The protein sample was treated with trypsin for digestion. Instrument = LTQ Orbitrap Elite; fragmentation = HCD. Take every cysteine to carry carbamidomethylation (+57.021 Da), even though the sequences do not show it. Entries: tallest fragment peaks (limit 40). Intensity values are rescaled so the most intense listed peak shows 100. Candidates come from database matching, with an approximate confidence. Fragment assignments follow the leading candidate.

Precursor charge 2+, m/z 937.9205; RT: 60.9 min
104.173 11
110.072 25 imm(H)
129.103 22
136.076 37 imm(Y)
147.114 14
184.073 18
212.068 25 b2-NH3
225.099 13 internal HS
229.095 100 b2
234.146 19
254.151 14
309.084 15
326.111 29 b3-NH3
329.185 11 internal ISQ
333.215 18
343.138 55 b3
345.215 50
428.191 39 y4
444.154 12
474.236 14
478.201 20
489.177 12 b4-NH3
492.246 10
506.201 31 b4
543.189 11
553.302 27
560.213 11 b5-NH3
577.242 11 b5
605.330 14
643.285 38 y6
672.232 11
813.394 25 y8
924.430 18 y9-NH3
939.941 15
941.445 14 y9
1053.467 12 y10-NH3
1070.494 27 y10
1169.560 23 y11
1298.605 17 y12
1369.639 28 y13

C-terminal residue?
Asparagine, N.

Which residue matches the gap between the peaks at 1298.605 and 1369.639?
The separation is 71.034, consistent with alanine (A) at residue mass 71.037.

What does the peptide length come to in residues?
17 amino acid residues.

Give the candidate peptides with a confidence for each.
#1 NNNYAEVEQGISQHSAN 0.99

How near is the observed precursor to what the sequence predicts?
Calculated m/z: 937.9168; error: +3.9 ppm.